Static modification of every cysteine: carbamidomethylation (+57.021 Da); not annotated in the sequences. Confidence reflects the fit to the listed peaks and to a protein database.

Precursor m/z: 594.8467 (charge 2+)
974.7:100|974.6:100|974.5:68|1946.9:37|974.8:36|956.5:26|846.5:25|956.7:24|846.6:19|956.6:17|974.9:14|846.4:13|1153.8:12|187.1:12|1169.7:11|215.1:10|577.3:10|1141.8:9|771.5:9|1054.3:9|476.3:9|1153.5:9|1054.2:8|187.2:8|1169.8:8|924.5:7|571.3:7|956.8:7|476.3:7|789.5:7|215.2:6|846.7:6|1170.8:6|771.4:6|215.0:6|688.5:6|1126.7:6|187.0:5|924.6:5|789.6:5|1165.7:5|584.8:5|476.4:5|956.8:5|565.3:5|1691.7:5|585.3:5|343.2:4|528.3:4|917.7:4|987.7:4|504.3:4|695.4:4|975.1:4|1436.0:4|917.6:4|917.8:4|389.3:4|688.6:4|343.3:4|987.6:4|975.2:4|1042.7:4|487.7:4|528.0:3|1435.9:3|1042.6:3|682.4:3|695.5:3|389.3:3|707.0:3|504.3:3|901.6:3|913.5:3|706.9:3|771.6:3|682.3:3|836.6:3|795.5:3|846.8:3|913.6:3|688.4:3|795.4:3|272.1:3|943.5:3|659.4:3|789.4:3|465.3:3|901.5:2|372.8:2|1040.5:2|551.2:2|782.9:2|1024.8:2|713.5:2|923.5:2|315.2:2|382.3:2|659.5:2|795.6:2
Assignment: TIGAGTVISIEK, 99%
Molecular formula: C52H93N13O18
Theoretical neutral mass: 1187.6762 Da
Share of listed intensity explained: 27%
Cleavages seen: 9 of 11
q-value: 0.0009
Protein: Elongation factor Tu (tuf, Q6MU81)
Location: 384-395
Ion assignments: a(2) 187.1, b(2) 215.1, b(3) 272.1, a(4) 315.2, b(4) 343.2, b(5)-H2O 382.3, y(3) 389.3, y(4) 476.3, y(5)-H2O 571.3, y(6) 688.5, b(8)-H2O 695.4, b(8) 713.5, y(7)-H2O 771.5, y(7) 789.5, y(8) 846.5, b(10) 913.5, y(9) 917.7, y(10)-H2O 956.5, y(10) 974.7, b(11)-H2O 1024.8, b(11) 1042.7

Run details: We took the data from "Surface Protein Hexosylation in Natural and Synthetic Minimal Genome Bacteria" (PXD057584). Species listed for the study: Mycoplasmoides genitalium G37 and Mycoplasma mycoides subsp. capri str. GM12. Conditions of this sample: strain: JCVI-Syn3A; material: membrane-enriched cell fraction; genotype: synthetic minimal genome; medium: SP4 medium with 3 mg/mL maltose; time: stationary phase; extract: trypsin/Lys-C digest, C18 cleanup. Proteins were digested with trypsin. The instrument in this experiment was LTQ Orbitrap Velos Pro. Fragment m/z values are accurate only to about 0.5.